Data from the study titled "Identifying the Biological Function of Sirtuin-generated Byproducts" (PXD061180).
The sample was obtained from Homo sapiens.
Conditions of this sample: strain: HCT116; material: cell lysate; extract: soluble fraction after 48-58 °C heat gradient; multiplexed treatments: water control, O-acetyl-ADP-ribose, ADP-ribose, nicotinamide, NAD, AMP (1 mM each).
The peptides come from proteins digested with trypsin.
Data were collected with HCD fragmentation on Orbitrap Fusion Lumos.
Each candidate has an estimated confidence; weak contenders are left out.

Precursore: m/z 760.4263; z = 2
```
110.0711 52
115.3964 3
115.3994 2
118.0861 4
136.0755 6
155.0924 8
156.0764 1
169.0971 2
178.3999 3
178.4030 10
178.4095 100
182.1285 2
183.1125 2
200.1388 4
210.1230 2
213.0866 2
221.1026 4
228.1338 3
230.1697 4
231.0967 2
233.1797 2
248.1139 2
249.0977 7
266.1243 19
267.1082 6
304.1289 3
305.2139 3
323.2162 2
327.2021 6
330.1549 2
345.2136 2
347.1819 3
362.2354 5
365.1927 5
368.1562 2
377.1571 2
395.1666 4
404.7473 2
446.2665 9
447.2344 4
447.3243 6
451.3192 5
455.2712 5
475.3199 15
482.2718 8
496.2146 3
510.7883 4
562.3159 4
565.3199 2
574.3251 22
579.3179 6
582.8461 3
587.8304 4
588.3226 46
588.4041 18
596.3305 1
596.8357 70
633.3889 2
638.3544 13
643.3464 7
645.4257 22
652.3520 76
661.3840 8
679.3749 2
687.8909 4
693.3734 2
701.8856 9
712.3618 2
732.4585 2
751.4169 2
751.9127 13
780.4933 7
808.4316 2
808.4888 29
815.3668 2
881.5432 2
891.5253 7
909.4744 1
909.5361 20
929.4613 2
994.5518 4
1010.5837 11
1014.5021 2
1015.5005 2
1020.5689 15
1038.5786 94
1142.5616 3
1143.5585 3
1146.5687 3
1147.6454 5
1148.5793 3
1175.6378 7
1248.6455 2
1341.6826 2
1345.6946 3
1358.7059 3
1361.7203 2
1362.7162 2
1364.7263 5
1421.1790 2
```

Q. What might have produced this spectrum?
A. [TMTpro]-GILGYTEHQVV (99%)

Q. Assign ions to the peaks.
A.
mz,ion
118.09,y(1)
345.21,y(3)
482.27,y(4)
712.36,y(6)
362.24,b(1)
475.32,b(2)
588.40,b(3)
645.43,b(4)
808.49,b(5)
909.54,b(6)
1038.58,b(7)
1175.64,b(8)
588.32,b(8)++
652.35,b(9)++
701.89,b(10)++
327.20,y(3)-H2O
891.53,b(6)-H2O
1020.57,b(7)-H2O
579.32,b(8)-H2O++
643.35,b(9)-H2O++
693.37,b(10)-NH3++
447.32,a(2)
780.49,a(5)
881.54,a(6)
1010.58,a(7)
1147.65,a(8)
751.42,p-H2O++
751.91,p-NH3++
200.14,QV-CO internal
213.09,TE-H2O internal
228.13,QV internal
231.10,TE internal
249.10,EH-H2O internal
266.12,HQ internal
267.11,EH internal
365.19,HQV internal
368.16,TEH internal
377.16,EHQ-H2O internal
395.17,EHQ internal
496.21,TEHQ internal
110.07,Imm-H
136.08,Imm-Y
305.21,cleaved tag

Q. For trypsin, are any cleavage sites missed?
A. None present.

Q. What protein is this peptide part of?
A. Glyceraldehyde-3-phosphate dehydrogenase (GAPDH, P04406), residues 272 to 282.

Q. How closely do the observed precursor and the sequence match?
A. m/z (calc) = 760.4256; error = +0.9 ppm.

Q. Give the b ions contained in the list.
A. b1, b2, b3, b4, b5, b6, b7, b8, b9 and b10.